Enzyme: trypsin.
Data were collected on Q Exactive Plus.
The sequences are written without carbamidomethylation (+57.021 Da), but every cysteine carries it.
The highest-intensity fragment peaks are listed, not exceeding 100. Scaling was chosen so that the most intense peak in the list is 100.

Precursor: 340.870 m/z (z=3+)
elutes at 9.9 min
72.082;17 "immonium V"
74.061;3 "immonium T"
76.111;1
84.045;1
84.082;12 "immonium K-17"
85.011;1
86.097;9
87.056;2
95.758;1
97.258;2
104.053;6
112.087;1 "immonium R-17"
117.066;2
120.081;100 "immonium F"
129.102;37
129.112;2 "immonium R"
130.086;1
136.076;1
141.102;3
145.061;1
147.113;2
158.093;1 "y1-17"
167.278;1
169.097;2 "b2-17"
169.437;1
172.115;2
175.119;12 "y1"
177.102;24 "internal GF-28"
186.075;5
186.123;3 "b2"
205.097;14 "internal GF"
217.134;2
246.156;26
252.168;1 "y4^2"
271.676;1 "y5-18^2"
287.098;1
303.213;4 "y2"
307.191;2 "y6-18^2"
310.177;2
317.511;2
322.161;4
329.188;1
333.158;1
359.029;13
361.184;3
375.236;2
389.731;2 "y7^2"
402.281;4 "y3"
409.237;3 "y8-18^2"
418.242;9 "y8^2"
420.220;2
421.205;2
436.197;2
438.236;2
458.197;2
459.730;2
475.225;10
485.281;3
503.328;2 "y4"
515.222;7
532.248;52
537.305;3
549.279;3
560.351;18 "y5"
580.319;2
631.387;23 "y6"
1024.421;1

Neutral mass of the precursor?
The expression (m/z − 1.00728) × 3 evaluates to 1019.588 Da.

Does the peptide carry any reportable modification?
No modification to report.

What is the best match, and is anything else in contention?
GKGFAGTVKR
Conf.: 0.99